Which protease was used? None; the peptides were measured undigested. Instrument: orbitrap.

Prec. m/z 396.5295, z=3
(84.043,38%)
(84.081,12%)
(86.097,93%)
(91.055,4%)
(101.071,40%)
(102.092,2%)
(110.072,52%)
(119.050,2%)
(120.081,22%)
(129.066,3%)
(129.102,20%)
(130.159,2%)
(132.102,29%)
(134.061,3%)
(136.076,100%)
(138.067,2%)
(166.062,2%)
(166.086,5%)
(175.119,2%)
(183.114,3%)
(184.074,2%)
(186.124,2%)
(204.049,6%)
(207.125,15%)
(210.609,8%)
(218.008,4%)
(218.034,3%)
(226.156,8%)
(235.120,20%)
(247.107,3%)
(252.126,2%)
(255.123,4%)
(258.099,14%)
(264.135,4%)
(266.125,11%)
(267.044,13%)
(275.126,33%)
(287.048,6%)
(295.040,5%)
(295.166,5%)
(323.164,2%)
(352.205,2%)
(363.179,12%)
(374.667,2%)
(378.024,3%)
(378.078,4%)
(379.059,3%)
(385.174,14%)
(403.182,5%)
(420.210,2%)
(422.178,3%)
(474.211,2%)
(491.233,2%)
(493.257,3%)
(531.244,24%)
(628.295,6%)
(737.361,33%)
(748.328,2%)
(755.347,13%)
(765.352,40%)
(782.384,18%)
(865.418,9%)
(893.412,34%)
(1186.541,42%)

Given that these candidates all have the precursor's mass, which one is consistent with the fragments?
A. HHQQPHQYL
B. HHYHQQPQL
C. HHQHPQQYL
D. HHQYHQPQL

Candidate A.

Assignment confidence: 0.99
Ions assigned: 86.097 imm. L/I, 101.071 imm. Q, 110.072 imm. H, 132.102 y1, 136.076 imm. Y, 138.067 b2^2, 207.125 internal PH-28, 235.120 internal PH, 266.125 b4^2, 275.126 b2, 295.166 y2, 363.179 internal QPH, 374.667 b6-17^2, 385.174 b3-18, 403.182 b3, 531.244 b4, 628.295 b5, 737.361 a6, 748.328 b6-17, 765.352 b6, 865.418 a7, 893.412 b7